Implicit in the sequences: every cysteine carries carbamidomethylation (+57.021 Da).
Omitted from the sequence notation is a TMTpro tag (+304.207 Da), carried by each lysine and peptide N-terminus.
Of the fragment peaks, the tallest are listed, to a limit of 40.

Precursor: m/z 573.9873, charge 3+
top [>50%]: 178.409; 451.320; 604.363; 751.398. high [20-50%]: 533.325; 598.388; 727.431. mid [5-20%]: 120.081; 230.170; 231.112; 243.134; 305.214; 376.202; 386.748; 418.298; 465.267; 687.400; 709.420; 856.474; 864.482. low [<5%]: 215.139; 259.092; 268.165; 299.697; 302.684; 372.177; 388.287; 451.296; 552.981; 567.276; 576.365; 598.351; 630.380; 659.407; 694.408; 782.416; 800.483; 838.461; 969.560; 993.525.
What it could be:
1. LDAM[Oxidation]LEEFK (99%)
Mods: oxidation on M4 | Elemental formula: C65[13C]14H128N12[15N]4O23S | Precursor error: -0.5 ppm | Order not fixed by the main ion series: none
Assignments: 120.081 = immonium F | 215.139 = int LE-CO | 243.134 = int LE | 259.092 = int EE | 299.697 = y2^2 | 305.214 = whole tag | 372.177 = int LEE | 418.298 = b1 | 451.320 = y1 | 533.325 = b2 | 576.365 = a3 | 598.388 = y2 | 604.363 = b3 | 687.400 = b4-CH4SO | 709.420 = y3-H2O | 727.431 = y3 | 751.398 = b4 | 800.483 = b5-CH4SO | 838.461 = y4-H2O | 856.474 = y4 | 864.482 = b5 | 969.560 = y5 | 993.525 = b6

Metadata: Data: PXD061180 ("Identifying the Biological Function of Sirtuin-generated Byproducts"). The sample originates from Homo sapiens. The study asks whether O-acetyl-ADP-ribose, a byproduct of sirtuin deacetylation, and related metabolites bind proteins. HCT116 cell lysates were treated with water or each metabolite, heated over a temperature gradient, and the soluble proteome was quantified in one TMTpro multiplex using a proteome integral solubility (PISA) assay. The runs are basic reversed-phase fractions of that single multiplex. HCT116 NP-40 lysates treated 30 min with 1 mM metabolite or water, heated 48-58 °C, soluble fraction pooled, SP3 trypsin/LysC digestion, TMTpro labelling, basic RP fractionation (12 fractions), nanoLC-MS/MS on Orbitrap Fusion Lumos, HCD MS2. The proteins had been digested by trypsin. Spectra were recorded on Orbitrap Fusion Lumos using HCD fragmentation.